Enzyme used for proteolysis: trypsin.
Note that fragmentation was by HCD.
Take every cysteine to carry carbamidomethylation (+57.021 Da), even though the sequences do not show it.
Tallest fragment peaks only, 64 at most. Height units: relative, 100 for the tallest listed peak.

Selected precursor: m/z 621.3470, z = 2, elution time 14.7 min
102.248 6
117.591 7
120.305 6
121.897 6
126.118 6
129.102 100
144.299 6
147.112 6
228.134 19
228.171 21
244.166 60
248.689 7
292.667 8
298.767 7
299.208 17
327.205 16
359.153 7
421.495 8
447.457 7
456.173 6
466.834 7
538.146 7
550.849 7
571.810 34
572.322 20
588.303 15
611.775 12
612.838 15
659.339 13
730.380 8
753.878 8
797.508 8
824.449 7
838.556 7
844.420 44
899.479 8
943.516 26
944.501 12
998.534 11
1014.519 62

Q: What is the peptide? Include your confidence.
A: VKAVNAAGASEPK [0.99]

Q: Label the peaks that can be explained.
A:
y1-H2O+ 129.102
y1+ 147.112
b2+ 228.171
y2+ 244.166
b3+ 299.208
y12++ 571.810
y6+ 588.303
parent-NH3++ 612.838
y7+ 659.339
y8+ 730.380
y9+ 844.420
b11+ 998.534
y11+ 1014.519

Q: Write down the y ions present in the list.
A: y1, y2, y6, y7, y8, y9, y11 and y12.

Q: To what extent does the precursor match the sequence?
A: Computed m/z 621.3461, giving +1.5 ppm error.

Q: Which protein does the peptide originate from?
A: Myosin-binding protein C, slow-type (MYBPC1, Q00872), residues 810 to 822.